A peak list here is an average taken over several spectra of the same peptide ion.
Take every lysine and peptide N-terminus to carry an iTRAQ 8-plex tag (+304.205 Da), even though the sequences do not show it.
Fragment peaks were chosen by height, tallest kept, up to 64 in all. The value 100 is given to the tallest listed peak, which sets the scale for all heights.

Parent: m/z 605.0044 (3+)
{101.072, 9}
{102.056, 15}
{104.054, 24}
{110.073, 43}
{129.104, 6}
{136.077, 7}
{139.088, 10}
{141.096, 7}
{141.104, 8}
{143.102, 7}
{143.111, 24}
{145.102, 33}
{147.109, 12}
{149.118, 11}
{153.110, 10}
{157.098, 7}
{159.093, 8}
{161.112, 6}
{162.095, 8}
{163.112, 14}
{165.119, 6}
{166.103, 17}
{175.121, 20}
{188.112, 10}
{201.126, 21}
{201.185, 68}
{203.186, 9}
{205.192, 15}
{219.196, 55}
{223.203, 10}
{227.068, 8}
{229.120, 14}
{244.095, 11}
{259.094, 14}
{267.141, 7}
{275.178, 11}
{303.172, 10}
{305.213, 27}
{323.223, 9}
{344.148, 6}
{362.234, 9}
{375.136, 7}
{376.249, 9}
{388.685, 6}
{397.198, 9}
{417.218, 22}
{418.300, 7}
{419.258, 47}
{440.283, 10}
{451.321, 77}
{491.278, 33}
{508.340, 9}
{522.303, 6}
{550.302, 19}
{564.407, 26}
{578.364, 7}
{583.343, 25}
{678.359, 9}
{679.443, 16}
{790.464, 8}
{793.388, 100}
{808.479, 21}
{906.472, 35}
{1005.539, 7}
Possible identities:
1) NMQDLVEDLK [firm, 99%]
PTMs: only the fixed ones; Molecular formula: C64[13C]14H133N19[15N]2O25S; Monoisotopic mass: 1811.9913 Da; Bond coverage: 8 of 9; Order not shown by the fragments: E7-D8
Fragment ions: 451.32 -> y1; 564.41 -> y2; 808.48 -> y4; 419.26 -> b1; 550.30 -> b2; 678.36 -> b3; 793.39 -> b4; 906.47 -> b5; 1005.54 -> b6; 790.46 -> y4-H2O; 522.30 -> a2; 344.15 -> internal VED; 375.14 -> internal MQD; 101.07 -> Q immonium; 102.06 -> E immonium; 104.05 -> M immonium; 305.21 -> whole tag

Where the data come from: The sample originates from Escherichia coli. The data were collected using HCD fragmentation.